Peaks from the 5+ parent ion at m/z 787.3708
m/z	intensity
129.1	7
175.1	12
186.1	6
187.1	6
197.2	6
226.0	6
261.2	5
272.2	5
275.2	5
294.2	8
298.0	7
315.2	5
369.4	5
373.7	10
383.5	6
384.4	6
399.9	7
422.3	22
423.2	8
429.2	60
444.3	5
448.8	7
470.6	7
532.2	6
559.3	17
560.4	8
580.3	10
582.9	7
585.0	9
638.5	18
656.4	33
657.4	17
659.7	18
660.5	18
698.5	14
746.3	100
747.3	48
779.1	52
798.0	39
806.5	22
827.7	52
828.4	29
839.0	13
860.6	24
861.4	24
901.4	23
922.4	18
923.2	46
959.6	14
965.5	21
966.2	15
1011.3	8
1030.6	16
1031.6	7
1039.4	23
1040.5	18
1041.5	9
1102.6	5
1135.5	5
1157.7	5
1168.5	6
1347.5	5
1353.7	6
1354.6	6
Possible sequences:
* RPQYSNPPVQGEVM[Oxidation]EGADNQGAGEQGRPVRQNMYR as its M+1 isotope (prob. 35%)
* RPQYSNPPVQ[Deamidated]GEVM[Oxidation]EGADNQGAGEQGRPVRQNMYR (prob. 20%)
* RPQYSNPPVQGEVM[Oxidation]EGADNQGAGEQ[Deamidated]GRPVRQNMYR (prob. 10%)
* RPQ[Deamidated]YSNPPVQGEVM[Oxidation]EGADNQGAGEQGRPVRQNMYR (prob. 5%)
Fragment ions (best match): a1 at 129.1; y1 at 175.1; a2 at 226.0; b6++ at 373.7; b7++ at 422.3; y8++ at 532.2; b6 at 746.3; b6 13C at 747.3; y22+++ at 827.7; y23+++ at 860.6; b8-H2O or y25+++ at 922.4; y26+++ at 965.5; y7 at 966.2; y28+++ at 1030.6; b9 at 1039.4; b9 13C at 1040.5; y20++ at 1102.6; b12 at 1353.7; y24++ at 1354.6

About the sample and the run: The digestion used trypsin. Recorded with HCD fragmentation (instrument: Orbitrap Fusion). Low-resolution MS/MS; allow 0.5 m/z on fragment masses.